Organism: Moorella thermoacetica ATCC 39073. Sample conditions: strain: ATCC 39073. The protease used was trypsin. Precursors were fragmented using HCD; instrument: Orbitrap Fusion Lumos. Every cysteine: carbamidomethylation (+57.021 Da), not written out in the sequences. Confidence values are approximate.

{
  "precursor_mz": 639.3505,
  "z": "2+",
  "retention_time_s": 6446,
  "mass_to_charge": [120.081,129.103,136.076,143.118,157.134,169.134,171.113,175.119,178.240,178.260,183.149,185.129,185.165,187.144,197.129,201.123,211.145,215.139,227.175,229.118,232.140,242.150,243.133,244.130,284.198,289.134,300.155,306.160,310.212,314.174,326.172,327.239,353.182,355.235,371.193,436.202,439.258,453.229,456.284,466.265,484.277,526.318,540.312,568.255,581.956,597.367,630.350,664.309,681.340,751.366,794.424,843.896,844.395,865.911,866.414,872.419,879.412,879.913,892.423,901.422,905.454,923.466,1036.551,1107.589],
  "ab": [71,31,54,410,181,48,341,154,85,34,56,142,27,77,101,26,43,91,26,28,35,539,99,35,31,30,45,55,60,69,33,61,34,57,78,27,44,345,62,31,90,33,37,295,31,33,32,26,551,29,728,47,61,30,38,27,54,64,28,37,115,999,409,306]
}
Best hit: GLALEILDFMR
P(correct): 0.99
Mods: none
Mass error: +1.2 ppm
Matched intensity: 81%
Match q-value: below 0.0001
Observed mass: 1276.686 Da
Stretches of unproven order: G1-L2
Interpreted peaks: 175.119 -> y1, 306.160 -> y2, 453.229 -> y3, 568.255 -> y4, 681.340 -> y5, 794.424 -> y6, 923.466 -> y7, 1036.551 -> y8, 1107.589 -> y9, 171.113 -> b2, 242.150 -> b3, 355.235 -> b4, 484.277 -> b5, 597.367 -> b6, 289.134 -> y2-17, 436.202 -> y3-17, 664.309 -> y5-17, 905.454 -> y7-18, 466.265 -> b5-18, 143.118 -> a2, 327.239 -> a4, 456.284 -> a5, 630.350 -> precursor-18^2, 157.134 -> int. LA-28, 185.129 -> int. LA, 201.123 -> int. LD-28, 215.139 -> int. LE-28, 227.175 -> int. IL, 229.118 -> int. LD, 243.133 -> int. LE, 120.081 -> imm. F